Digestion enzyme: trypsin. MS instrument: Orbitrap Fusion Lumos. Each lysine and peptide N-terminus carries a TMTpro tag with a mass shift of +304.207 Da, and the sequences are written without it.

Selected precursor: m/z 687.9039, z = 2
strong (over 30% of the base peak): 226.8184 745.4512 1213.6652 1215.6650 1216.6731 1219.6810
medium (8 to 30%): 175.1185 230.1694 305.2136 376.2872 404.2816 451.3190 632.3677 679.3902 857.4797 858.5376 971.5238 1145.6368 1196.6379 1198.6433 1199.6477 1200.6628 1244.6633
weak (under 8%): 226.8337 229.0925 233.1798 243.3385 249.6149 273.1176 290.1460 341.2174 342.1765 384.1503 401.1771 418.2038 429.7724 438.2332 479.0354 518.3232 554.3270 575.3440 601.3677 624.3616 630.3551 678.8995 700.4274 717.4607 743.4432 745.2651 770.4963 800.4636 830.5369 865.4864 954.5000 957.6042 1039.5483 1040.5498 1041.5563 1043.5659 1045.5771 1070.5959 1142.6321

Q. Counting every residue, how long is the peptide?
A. A total of 10 residues.

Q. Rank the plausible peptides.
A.
1) VNGGLLVQDR (almost certain, 99%)

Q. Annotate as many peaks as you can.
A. 175.12 -> y1, 290.15 -> y2, 418.20 -> y3, 630.36 -> y5, 743.44 -> y6, 800.46 -> y7, 857.48 -> y8, 971.52 -> y9, 404.28 -> b1, 518.32 -> b2, 575.34 -> b3, 632.37 -> b4, 745.45 -> b5, 858.54 -> b6, 957.60 -> b7, 273.12 -> y2-NH3, 401.18 -> y3-NH3, 954.50 -> y9-NH3, 376.29 -> a1, 717.46 -> a5, 830.54 -> a6, 678.90 -> precursor-H2O²⁺, 679.39 -> precursor-NH3²⁺, 229.09 -> int. NGG, 341.22 -> int. LVQ, 342.18 -> int. NGGL, 305.21 -> tag ion

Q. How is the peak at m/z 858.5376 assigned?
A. Peak at m/z 858.5376, assigned b6: the first 6 residues (VNGGLL), charge 1+.

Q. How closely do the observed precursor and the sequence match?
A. The computed m/z is 687.9049; the error is therefore -1.4 ppm.

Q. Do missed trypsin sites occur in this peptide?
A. None were missed.